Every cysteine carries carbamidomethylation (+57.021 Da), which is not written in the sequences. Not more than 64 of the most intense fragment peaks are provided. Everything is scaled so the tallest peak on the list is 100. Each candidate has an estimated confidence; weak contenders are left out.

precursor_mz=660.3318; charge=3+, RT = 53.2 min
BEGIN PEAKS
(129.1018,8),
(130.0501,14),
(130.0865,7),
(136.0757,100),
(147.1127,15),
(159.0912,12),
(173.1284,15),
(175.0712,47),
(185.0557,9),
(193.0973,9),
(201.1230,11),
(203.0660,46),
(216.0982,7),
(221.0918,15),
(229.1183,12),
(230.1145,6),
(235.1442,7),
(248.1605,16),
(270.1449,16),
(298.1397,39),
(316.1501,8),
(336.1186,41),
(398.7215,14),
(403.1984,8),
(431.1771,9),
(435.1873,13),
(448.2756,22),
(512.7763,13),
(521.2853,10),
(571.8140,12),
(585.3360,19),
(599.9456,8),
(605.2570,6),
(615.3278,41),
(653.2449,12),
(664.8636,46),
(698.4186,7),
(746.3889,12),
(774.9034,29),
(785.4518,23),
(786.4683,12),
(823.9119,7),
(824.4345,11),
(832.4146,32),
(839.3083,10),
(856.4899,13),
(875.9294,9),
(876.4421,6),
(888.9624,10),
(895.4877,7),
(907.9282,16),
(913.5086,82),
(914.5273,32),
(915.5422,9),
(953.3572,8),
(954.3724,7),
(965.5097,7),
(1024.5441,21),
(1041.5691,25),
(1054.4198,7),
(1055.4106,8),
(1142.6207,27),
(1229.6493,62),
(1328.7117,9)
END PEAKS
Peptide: DSLDGYVSTQGASLHSLTK (confidence 0.99)
Modified residues: none; Chemical formula: C84H135N23O32; Intensity explained: 81%; Cleavages seen: 16 of 18; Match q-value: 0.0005; Protein match: Plasminogen (Plg, Q01177); Order taken from the database: D1-S2, S16-L17
Labelled peaks:
136.0757 → imm. Y
913.5086 → y(9)+
1229.6493 → y(12)+
175.0712 → a(2)+
203.0660 → b(2)+
664.8636 → y(13)++
615.3278 → y(12)++
336.1186 → int(DGY)
298.1397 → b(3)-H2O+
832.4146 → y(16)++
774.9034 → y(15)++
1142.6207 → y(11)+
1041.5691 → y(10)+
785.4518 → y(7)+
448.2756 → y(4)+
1024.5441 → y(10)-NH3+
585.3360 → y(5)+
248.1605 → y(2)+
907.9282 → b(18)-H2O++
221.0918 → int(GY)
173.1284 → int(SL-CO)
147.1127 → y(1)+
435.1873 → int(DGYV)
512.7763 → y(10)-NH3++
856.4899 → y(8)+
229.1183 → int(LD)
746.3889 → y(14)++
571.8140 → y(11)++
201.1230 → int(SL)
888.9624 → y(17)++
521.2853 → y(10)++
185.0557 → b(2)-H2O+
1328.7117 → y(13)+
193.0973 → int(GY-CO)
431.1771 → b(4)+
316.1501 → b(3)+
129.1018 → y(1)-H2O+
130.0865 → y(1)-NH3+
823.9119 → y(16)-NH3++
698.4186 → y(6)+
216.0982 → int(GAS)
230.1145 → int(TQ)

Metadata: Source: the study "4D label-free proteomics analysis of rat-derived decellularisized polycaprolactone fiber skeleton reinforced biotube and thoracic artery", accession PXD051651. Sample origin: Rattus norvegicus. The study profiles the proteins in two decellularized rat-derived scaffolds to judge their capacity to induce vascular regeneration as vascular grafts. It compares a decellularized polycaprolactone fiber skeleton reinforced biotube with decellularized thoracic artery using label-free proteomics. The sample: material: decellularized polycaprolactone fiber reinforced biotube. The protease used was trypsin. Instrument and fragmentation method: Orbitrap Fusion, HCD.